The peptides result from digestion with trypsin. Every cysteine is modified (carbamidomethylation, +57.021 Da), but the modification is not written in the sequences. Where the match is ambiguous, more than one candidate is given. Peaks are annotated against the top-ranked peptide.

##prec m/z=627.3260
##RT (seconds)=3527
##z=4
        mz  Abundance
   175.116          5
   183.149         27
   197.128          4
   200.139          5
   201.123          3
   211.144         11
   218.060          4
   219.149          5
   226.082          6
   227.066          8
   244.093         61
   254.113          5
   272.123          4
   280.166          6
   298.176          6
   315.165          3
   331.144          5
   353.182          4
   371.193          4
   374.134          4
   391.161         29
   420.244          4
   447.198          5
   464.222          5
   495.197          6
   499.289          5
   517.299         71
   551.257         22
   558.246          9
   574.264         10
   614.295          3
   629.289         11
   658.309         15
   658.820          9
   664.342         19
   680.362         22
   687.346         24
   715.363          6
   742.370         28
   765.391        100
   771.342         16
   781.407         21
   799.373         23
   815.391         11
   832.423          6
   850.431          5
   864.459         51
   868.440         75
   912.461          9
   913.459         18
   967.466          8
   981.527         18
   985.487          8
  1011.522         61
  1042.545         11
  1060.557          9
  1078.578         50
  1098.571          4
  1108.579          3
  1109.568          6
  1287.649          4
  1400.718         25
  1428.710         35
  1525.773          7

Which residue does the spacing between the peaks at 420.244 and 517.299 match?
gap=97.055; residue=proline (P); residue mass=97.053

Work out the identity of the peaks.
{"868.440": "y8", "517.299": "y5", "244.093": "int(DGA)", "1078.578": "y10", "1428.710": "b14", "742.370": "b8", "1400.718": "a14", "680.362": "y6", "781.407": "y7", "981.527": "y9", "658.309": "b13^2+", "629.289": "b7", "558.246": "b6", "1060.557": "y10-H2O", "967.466": "b10-H2O", "985.487": "b10", "1525.773": "b15", "280.166": "int(PLS-H2O)", "298.176": "int(PLS)", "850.431": "y8-H2O", "200.139": "b2", "499.289": "y5-H2O", "331.144": "int(LCG)", "254.113": "int(PSS-H2O)", "371.193": "int(ADAI)", "1098.571": "b11", "272.123": "int(PSS)", "420.244": "y4", "315.165": "b3"}

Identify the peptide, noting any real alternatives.
AKDGADAIKDLCGLPLSTYPSSVK [very strong, 99%]
Probably mixed in: NHNEYLPVIGQEFYR (3+), giving b4 495.197, y4 614.295, b6 771.342, y6 799.373, y7 912.461, y8 1011.522, y9 1108.579